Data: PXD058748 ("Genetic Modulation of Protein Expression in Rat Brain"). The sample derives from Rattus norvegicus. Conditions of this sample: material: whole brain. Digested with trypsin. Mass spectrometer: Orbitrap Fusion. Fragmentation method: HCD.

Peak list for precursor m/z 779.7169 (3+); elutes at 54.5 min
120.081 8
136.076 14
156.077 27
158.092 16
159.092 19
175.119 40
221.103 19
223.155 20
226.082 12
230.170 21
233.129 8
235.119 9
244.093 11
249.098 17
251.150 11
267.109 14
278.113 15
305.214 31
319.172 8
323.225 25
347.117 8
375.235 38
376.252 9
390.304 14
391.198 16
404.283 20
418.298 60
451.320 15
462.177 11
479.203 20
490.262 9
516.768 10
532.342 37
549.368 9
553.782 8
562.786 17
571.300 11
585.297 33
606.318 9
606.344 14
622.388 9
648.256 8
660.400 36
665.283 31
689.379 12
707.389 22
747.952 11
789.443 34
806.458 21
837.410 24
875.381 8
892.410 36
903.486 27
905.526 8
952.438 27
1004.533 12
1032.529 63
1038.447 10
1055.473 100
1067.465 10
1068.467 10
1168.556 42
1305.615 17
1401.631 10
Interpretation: [TMTpro]-LNQENEHIYNLWC[Carbamidomethyl]SGR
Probability: 0.99
Monoisotopic mass: 2336.1293 Da | Precursor error: -0.2 ppm | Backbone bonds with an ion: 13 of 15 | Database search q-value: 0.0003 | Protein match: PAT complex subunit CCDC47 (Ccdc47, Q5U2X6) | Residues: 197-212 | Taxon: Rattus norvegicus | Order not fixed by the main ion series: N10-L11, S14-G15
Peak annotations: y8 at 1055.473 | b6 at 1032.529 | b1 at 418.298 | y9 at 1168.556 | y1 at 175.119 | b2 at 532.342 | b3 at 660.400 | y7 at 892.410 | b4 at 789.443 | b7²⁺ at 585.297 | tag ion at 305.214 | y5 at 665.283 | b5 at 903.486 | internal-HI-CO at 223.155 | y4 at 479.203 | imm. W at 159.092 | y10 at 1305.615 | internal-EH-H2O at 249.098 | internal-IYN at 391.198 | y1-NH3 at 158.092 | internal-YN at 278.113 | imm. Y at 136.076 | internal-EH at 267.109 | a1 at 390.304 | a6 at 1004.533 | internal-EN-H2O at 226.082 | internal-EN at 244.093 | internal-HI at 251.150 | y4-NH3 at 462.177 | y8-NH3 at 1038.447 | y7-NH3 at 875.381 | internal-WC[Carbamidomethyl] at 347.117 | y3 at 319.172 | y5-NH3 at 648.256